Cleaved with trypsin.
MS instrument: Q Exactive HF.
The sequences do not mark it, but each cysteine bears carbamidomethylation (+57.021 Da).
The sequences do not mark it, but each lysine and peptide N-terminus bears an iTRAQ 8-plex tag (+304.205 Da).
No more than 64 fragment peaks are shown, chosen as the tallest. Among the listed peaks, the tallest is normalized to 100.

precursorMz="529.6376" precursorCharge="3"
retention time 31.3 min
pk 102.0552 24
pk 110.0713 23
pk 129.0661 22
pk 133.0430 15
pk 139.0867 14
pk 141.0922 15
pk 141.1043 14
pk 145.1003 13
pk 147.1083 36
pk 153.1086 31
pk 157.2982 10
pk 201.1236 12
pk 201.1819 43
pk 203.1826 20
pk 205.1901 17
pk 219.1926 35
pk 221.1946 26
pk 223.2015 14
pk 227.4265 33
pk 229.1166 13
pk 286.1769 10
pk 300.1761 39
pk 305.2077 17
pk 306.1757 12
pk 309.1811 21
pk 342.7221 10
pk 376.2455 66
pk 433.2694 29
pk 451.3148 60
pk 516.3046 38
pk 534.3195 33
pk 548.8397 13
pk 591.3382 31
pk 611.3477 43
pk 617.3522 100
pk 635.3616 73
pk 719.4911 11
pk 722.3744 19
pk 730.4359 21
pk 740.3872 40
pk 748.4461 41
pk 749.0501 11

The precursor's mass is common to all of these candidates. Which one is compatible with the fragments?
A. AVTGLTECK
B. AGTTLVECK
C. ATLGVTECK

Option B.

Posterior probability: 99%
Fragment assignments: immonium E = 102.0552, immonium C(cam) = 133.0430, int(VE-CO) = 201.1236, int(VE) = 229.1166, y2++ = 306.1757, b1 = 376.2455, b2 = 433.2694, y1 = 451.3148, b3-H2O = 516.3046, b3 = 534.3195, y2 = 611.3477, b4-H2O = 617.3522, b4 = 635.3616, y3-H2O = 722.3744, b5-H2O = 730.4359, y3 = 740.3872, b5 = 748.4461